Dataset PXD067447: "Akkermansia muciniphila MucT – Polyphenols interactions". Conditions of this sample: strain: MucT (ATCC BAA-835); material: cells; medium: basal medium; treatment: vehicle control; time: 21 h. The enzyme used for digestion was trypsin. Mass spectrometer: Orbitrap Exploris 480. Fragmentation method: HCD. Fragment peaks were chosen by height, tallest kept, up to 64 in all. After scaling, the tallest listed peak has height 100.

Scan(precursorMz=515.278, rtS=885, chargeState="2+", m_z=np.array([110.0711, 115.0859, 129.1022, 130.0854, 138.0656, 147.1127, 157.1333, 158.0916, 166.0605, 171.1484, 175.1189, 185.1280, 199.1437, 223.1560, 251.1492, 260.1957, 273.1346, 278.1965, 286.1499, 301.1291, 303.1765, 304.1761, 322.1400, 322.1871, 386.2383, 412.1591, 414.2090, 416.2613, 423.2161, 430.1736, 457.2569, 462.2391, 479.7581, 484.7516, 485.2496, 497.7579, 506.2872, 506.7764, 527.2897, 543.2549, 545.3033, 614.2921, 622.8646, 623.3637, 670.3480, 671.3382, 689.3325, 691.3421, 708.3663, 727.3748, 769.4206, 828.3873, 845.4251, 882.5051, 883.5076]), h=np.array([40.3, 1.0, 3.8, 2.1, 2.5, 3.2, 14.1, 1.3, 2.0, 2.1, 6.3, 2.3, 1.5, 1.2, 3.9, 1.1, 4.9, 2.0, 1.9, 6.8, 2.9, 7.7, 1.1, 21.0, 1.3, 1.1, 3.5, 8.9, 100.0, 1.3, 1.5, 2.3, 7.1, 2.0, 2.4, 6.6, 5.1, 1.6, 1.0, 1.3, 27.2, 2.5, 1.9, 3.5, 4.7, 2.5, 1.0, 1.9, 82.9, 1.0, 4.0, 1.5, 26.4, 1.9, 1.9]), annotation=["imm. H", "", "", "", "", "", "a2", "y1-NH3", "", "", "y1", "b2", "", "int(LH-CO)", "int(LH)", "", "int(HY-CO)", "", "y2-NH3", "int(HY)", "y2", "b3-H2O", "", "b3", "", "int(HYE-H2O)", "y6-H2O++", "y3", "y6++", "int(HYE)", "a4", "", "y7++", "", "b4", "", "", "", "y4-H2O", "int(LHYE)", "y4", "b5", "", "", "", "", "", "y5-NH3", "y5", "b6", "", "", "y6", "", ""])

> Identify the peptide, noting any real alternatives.
ALHYEIQR - 0.99